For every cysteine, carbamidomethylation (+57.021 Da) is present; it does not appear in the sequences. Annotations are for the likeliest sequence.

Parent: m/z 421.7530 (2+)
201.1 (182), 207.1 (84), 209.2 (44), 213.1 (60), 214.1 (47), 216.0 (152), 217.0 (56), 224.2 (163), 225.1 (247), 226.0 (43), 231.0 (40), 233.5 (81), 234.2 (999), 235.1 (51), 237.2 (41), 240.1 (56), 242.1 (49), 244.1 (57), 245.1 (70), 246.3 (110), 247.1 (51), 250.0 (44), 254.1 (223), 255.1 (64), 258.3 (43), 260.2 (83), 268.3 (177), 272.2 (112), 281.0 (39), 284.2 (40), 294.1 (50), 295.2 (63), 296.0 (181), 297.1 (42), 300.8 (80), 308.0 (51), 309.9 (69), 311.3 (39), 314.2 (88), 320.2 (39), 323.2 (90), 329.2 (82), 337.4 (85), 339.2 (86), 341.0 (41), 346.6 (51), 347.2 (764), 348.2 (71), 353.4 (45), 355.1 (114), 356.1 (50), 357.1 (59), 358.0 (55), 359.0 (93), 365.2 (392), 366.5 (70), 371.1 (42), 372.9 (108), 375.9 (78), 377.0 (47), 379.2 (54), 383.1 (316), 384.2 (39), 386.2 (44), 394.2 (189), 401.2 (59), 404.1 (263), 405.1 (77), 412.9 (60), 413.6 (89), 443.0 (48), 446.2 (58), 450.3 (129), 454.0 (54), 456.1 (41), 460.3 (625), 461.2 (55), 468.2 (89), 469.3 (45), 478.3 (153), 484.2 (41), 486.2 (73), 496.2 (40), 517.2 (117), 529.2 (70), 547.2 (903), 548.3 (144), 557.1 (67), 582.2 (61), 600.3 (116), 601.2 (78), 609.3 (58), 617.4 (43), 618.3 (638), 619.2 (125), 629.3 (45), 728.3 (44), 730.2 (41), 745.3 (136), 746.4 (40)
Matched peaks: 234.2 = y2; 347.2 = y3; 460.3 = y4; 547.2 = y5; 618.3 = y6; 225.1 = b2; 296.0 = b3; 383.1 = b4; 496.2 = b5; 609.3 = b6; 216.0 = y2-H2O; 600.3 = y6-H2O; 207.1 = b2-H2O; 365.2 = b4-H2O; 478.3 = b5-H2O; 384.2 = b4 iso1; 461.2 = y4 iso1; 548.3 = y5 iso1; 619.2 = y6 iso1
ID: [Gln->pyro-Glu]-QLASLLSK
How sure: very high, 99%
Modifications: cyclisation to pyroglutamate on the N-terminus
Molecular formula: C38H67N9O12
Mass error: +0.6 ppm
Share of listed intensity explained: 50%
Backbone bonds with an ion: 5 of 7
From protein: Putative quinone oxidoreductase YhfP (yhfP, O07615)
Measured neutral mass: 841.491 Da
Residues whose order the peaks leave open: Q1-L2, S7-K8

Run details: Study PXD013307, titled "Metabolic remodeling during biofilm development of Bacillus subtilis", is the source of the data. The specimen is from Bacillus subtilis subsp. subtilis NCIB 3610 = ATCC 6051 = DSM 10. The sample: strain: NCIB 3610; material: pellicle biofilm cells; time: 32 h. enzyme=trypsin. Peptide fragmentation: HCD. Fragments were measured at unit resolution, so match them within 0.5 m/z.